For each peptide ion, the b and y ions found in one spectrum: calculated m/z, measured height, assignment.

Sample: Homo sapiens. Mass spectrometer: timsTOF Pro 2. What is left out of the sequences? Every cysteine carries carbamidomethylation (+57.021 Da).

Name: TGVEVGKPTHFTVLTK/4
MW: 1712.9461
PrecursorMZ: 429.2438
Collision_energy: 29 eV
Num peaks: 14
248.160 60 y2
361.245 42 y3
423.248 61 y7^2
522.298 100 y9^2
561.361 41 y5
577.304 37 b11^2
614.856 39 y11^2
671.372 57 b7
677.362 37 b13^2
708.429 73 y6
768.425 53 b8
845.488 44 y7
946.536 31 y8
1043.588 38 y9

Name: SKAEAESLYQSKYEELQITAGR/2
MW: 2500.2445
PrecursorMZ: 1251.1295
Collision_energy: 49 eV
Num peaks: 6
303.178 72 y3
487.251 73 b5
645.368 25 y6
758.452 100 y7
887.495 37 y8
1307.695 19 y11

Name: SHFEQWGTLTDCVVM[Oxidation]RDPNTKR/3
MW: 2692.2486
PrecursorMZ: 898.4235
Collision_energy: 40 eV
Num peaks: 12
225.098 100 b2
372.167 50 b3
501.209 65 b4
566.798 91 y9^2
615.357 52 y5
629.268 62 b5
815.347 13 b6
939.962 74 y16^2
1033.001 55 y17^2
1039.957 54 b17^2
1161.552 94 y19^2
1235.086 62 y20^2

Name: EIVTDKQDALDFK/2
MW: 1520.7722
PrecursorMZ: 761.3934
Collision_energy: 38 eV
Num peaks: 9
294.181 40 y2
342.202 39 b3
409.208 64 y3
593.329 100 y5
814.430 38 b7
836.415 54 y7
964.510 35 y8
1079.537 75 y9
1180.584 58 y10

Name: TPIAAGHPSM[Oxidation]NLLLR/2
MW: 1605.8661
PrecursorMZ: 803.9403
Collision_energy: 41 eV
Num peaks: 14
312.192 50 b3
383.229 32 b4
454.266 42 b5
511.287 43 b6
628.414 52 y5
648.346 100 b7
745.399 23 b8
959.534 40 y8
1096.593 25 y9
1153.615 19 y10
1206.594 28 b12
1224.652 39 y11
1295.689 34 y12
1319.678 23 b13

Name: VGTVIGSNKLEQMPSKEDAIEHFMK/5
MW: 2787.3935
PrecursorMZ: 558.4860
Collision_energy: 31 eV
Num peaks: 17
278.153 99 y2
402.707 98 y6^2
425.222 84 y3
560.261 100 y9^2
562.281 54 y4
624.308 94 y10^2
667.824 89 y11^2
691.323 90 y5
716.350 61 y12^2
781.871 87 y13^2
804.407 88 y6
875.444 61 y7
966.963 99 y16^2
990.471 90 y8
1088.032 67 y18^2
1119.514 52 y9
1247.609 55 y10

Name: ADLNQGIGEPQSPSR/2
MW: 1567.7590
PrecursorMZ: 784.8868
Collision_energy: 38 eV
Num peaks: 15
359.204 49 y3
414.198 47 b4
446.236 72 y4
542.257 48 b5
599.278 42 b6
671.347 100 y6
712.362 69 b7
769.384 30 b8
800.390 40 y7
857.411 83 y8
898.427 37 b9
970.495 38 y9
1027.517 30 y10
1155.575 49 y11
1269.618 45 y12

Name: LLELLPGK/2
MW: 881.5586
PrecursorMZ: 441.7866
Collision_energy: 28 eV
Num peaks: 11
204.134 4 y2
227.175 33 b2
301.187 86 y3
356.218 57 b3
414.271 57 y4
469.302 23 b4
527.355 25 y5
582.386 25 b5
656.398 100 y6
679.439 17 b6
769.482 38 y7

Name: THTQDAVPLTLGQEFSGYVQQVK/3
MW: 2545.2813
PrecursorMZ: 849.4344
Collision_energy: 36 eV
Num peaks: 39
246.181 68 y2
374.240 55 y3
425.706 100 b8^2
468.220 60 b4
502.298 78 y4
528.280 73 y9^2
532.772 60 b10^2
583.247 33 b5
589.314 73 b11^2
592.801 59 y10^2
601.367 40 y5
617.825 41 b12^2
654.284 48 b6
656.830 17 y11^2
681.854 76 b13^2
685.341 44 y12^2
741.883 58 y13^2
746.376 78 b14^2
753.353 83 b7
764.430 50 y6
792.407 51 y14^2
819.910 60 b15^2
821.452 48 y7
863.426 48 b16^2
891.936 42 b17^2
897.475 68 y16^2
908.484 52 y8
963.489 33 b9
973.468 20 b18^2
1023.002 63 b19^2
1055.552 41 y9
1064.537 58 b10
1151.061 38 b21^2
1177.621 37 b11
1184.595 44 y10
1234.643 31 b12
1312.653 42 y11
1369.675 31 y12
1583.806 36 y14

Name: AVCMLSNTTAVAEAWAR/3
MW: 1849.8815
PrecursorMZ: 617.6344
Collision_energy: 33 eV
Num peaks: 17
331.143 33 b3
352.180 36 y6^2
401.714 39 y7^2
432.235 53 y3
462.184 16 b4
503.272 41 y4
575.268 68 b5
632.315 100 y5
662.300 18 b6
703.352 85 y6
776.343 20 b7
802.421 49 y7
873.458 87 y8
877.391 37 b8
974.505 32 y9
1049.475 24 b10
1276.628 24 y12

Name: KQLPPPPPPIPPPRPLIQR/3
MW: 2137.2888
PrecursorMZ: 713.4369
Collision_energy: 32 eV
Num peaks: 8
370.245 88 b3
467.298 77 b4
626.398 100 y5
787.980 60 y14^2
836.506 73 y15^2
885.033 61 y16^2
941.575 78 y17^2
1073.658 9 y9